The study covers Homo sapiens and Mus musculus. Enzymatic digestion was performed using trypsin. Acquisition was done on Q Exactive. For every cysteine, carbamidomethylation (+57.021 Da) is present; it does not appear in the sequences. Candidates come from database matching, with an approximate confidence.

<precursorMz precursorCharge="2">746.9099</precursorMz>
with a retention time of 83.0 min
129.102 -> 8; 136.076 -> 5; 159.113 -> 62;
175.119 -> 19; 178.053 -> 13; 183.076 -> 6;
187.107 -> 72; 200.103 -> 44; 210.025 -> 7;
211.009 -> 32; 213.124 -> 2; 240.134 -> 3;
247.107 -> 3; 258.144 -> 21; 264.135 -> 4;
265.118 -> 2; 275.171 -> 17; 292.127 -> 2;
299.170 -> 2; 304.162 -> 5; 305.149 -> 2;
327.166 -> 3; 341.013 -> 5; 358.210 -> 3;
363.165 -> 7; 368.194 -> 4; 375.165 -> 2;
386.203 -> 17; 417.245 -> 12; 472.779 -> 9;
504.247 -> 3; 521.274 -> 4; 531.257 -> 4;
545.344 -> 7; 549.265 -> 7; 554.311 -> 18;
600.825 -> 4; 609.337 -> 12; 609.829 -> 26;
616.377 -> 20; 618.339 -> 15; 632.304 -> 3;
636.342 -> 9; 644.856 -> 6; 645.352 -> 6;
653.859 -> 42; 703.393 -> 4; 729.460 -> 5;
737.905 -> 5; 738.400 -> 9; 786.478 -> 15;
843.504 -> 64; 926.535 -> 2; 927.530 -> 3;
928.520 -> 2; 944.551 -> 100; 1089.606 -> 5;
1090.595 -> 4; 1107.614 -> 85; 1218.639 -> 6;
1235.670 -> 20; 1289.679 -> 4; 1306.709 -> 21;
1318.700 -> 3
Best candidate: SVAQYTGGIAKLER (0.99)
Monoisotopic mass: 1491.8045 Da
Error: +0.5 ppm
Cleavages seen: 13 of 13
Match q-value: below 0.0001
Protein match: Mitochondrial-processing peptidase subunit alpha (PMPCA, Q10713)
Residues: 289-302
Peak assignments: 175.119 (y1) | 304.162 (y2) | 417.245 (y3) | 545.344 (y4) | 616.377 (y5) | 729.460 (y6) | 786.478 (y7) | 843.504 (y8) | 944.551 (y9) | 472.779 (y9^2) | 1107.614 (y10) | 554.311 (y10^2) | 1235.670 (y11) | 618.339 (y11^2) | 1306.709 (y12) | 653.859 (y12^2) | 703.393 (y13^2) | 187.107 (b2) | 258.144 (b3) | 386.203 (b4) | 549.265 (b5) | 1318.700 (b13) | 926.535 (y9-H2O) | 927.530 (y9-NH3) | 1089.606 (y10-H2O) | 1090.595 (y10-NH3) | 1218.639 (y11-NH3) | 609.337 (y11-H2O^2) | 609.829 (y11-NH3^2) | 1289.679 (y12-NH3) | 644.856 (y12-H2O^2) | 240.134 (b3-H2O) | 368.194 (b4-H2O) | 531.257 (b5-H2O) | 632.304 (b6-H2O) | 159.113 (a2) | 358.210 (a4) | 521.274 (a5) | 737.905 (prec-H2O^2) | 738.400 (prec-NH3^2) | 200.103 (int. AQ) | 247.107 (int. YT-H2O) | 264.135 (int. QY-CO) | 265.118 (int. YT) | 292.127 (int. QY) | 299.170 (int. VAQ) | 363.165 (int. AQY) | 136.076 (Imm-Y) | 645.352 (y12-H2O^2 isotope)